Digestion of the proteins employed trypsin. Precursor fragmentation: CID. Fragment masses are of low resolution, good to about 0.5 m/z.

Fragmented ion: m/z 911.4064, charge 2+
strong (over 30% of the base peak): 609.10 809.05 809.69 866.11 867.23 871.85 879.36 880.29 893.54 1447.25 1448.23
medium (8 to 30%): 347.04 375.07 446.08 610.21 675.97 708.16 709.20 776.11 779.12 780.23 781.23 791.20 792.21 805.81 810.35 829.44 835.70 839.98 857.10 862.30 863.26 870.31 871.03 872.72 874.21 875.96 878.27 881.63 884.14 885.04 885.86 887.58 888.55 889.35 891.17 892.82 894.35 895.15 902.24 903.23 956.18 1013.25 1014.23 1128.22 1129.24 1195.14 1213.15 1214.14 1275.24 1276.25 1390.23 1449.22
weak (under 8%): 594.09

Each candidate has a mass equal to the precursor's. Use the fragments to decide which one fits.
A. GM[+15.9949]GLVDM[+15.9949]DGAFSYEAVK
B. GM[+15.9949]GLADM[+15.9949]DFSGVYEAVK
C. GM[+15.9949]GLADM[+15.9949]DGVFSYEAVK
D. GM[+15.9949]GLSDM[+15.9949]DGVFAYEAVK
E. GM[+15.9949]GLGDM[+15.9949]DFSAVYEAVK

Option E: GM[+15.9949]GLGDM[+15.9949]DFSAVYEAVK. Number of matched b and y ions: 7 for A, 8 for B, 9 for C, 7 for D and 16 for E.

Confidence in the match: firm, 99%
Explained peaks:
y5	609.10
y15 2+	809.69
b8	809.05
y8	866.11
y13 13C	1448.23
y13	1447.25
y6	708.16
parent-H2O 2+	902.24
y5 13C	610.21
y7	779.12
y10	1128.22
y9	1013.25
y11	1275.24
y10 13C	1129.24
y4	446.08
y11 13C	1276.25
b12-H2O	1195.14
b12	1213.15
a4	347.04
b9	956.18
y6 13C	709.20
b4	375.07
y12	1390.23
b7-H2O	675.97
b12 13C	1214.14